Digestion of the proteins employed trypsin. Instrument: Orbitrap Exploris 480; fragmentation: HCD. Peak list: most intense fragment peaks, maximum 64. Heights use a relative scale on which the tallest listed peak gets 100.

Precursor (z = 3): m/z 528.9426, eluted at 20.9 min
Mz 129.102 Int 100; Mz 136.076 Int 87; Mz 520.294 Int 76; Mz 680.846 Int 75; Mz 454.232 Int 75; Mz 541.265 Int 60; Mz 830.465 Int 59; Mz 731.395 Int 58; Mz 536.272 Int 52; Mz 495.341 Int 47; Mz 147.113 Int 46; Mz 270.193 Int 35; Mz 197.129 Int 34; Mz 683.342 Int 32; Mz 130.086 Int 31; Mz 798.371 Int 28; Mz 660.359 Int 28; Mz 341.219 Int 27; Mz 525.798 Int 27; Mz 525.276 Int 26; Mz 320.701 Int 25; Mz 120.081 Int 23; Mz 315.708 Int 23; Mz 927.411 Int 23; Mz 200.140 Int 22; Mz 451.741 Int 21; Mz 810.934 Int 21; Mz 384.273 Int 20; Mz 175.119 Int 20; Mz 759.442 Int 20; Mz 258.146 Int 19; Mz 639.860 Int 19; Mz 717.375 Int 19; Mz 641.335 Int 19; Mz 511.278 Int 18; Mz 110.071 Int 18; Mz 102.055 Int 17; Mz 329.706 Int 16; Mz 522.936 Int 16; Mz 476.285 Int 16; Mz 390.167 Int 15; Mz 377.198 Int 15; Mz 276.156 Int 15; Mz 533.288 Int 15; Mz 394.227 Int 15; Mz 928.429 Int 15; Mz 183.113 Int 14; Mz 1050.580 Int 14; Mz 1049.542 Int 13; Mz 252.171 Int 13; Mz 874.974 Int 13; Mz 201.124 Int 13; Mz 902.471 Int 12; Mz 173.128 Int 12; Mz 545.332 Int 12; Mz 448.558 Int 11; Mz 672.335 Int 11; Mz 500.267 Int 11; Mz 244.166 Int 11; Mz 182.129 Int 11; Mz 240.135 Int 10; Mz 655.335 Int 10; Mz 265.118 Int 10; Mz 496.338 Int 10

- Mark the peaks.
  [(102.055, "imm E"), (120.081, "imm F"), (129.102, "y1-18"), (130.086, "y1-17"), (136.076, "imm Y"), (147.113, "y1"), (175.119, "b3-18(2+)"), (258.146, "y2-18"), (270.193, "b2"), (276.156, "y2"), (320.701, "b5-18(2+)"), (329.706, "b5(2+)"), (390.167, "PYE internal"), (394.227, "b6(2+)"), (451.741, "b7(2+)"), (495.341, "b4"), (522.936, "precursor-18(3+)"), (525.276, "b8(2+)"), (536.272, "y4"), (655.335, "b10(2+)"), (683.342, "y5"), (798.371, "y6"), (902.471, "b7"), (927.411, "y7"), (1049.542, "b8")]

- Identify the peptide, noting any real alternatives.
  RLPKYEDFPYEK
Assignment confidence: secure
Probably co-isolated: QVVADLEGVK (2+, m/z 529.30): y5 545.332, y6 660.359, y7 731.395, y8 830.465